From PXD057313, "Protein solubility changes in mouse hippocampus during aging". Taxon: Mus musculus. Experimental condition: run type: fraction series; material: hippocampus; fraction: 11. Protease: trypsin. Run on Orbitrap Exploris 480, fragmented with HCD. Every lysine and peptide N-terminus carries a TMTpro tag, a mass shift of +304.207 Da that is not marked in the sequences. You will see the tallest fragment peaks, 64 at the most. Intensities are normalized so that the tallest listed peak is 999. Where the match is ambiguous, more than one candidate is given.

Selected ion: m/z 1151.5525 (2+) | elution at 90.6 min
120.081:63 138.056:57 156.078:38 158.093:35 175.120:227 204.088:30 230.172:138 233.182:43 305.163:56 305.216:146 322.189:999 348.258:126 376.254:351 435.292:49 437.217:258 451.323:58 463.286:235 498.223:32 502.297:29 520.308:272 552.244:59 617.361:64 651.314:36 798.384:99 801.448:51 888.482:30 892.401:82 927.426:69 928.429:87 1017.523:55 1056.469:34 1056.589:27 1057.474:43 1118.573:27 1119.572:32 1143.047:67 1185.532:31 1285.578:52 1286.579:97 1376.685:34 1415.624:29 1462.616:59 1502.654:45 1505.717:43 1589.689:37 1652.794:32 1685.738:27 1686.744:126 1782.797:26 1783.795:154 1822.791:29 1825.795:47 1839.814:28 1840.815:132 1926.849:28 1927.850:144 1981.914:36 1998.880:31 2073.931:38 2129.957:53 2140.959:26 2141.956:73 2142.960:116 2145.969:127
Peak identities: 120.081 imm F, 158.093 y1-NH3, 175.120 y1, 305.163 y2-NH3, 305.216 whole tag, 322.189 y2, 348.258 a1, 376.254 b1, 435.292 a2, 437.217 y3, 463.286 b2, 498.223 int PPSSE, 502.297 b3-H2O, 520.308 b3, 552.244 y4, 617.361 b4, 651.314 y5, 798.384 y6, 801.448 b6, 888.482 b7, 927.426 y7, 1017.523 b8, 1056.469 y8, 1057.474 y8+i, 1118.573 b9, 1119.572 b9+i, 1143.047 precursor-NH3(2+), 1285.578 y10, 1685.738 y14, 1782.797 y15, 1822.791 y16-NH3, 1839.814 y16, 1926.849 y17
Peptide candidates:
* ASGPPSSETQEEFVDDFR | 0.99
Elemental formula: C93[13C]7H149N23[15N]2O37 | Theoretical neutral mass: 2301.0722 Da | Precursor mass error: +7.9 ppm | Bond coverage: 16 of 17 | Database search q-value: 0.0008 | Observed mass: 2301.090 Da